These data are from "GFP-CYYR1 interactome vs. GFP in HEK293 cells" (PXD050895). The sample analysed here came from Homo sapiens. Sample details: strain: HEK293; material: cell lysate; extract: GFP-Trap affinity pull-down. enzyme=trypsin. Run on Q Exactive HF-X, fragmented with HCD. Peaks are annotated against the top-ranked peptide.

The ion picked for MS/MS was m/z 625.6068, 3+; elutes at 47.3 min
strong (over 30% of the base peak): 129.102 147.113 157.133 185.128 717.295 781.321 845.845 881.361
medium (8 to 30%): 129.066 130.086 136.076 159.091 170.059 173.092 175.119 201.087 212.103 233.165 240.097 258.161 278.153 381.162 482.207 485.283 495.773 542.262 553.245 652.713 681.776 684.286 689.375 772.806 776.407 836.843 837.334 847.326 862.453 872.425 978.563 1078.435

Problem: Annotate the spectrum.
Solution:
129.102 y1-18
130.086 y1-17
136.076 immonium Y
147.113 y1
157.133 a2
173.092 int AT
185.128 b2
201.087 int AE
278.153 y2
381.162 y3
482.207 y4
553.245 y5
681.776 y11^2+
684.286 y6
717.295 y12^2+
772.806 y13-17^2+
781.321 y13^2+
836.843 y14-18^2+
837.334 y14-17^2+
845.845 y14^2+
881.361 y15^2+

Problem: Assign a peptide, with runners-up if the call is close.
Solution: LAEQAERYDDMATCMK
P(correct): 99%

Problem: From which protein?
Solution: 14-3-3 protein theta (YWHAQ, P27348), residues 12 to 27.

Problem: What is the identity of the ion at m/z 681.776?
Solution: At m/z 681.776 the ion is y11^2+, which denotes the last 11 residues (ERYDDMATCMK), charge 2+.

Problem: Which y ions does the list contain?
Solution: y1, y2, y3, y4, y5, y6, y11, y12, y13, y14 and y15.

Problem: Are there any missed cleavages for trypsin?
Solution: Missed cleavage count: 1; located after R7.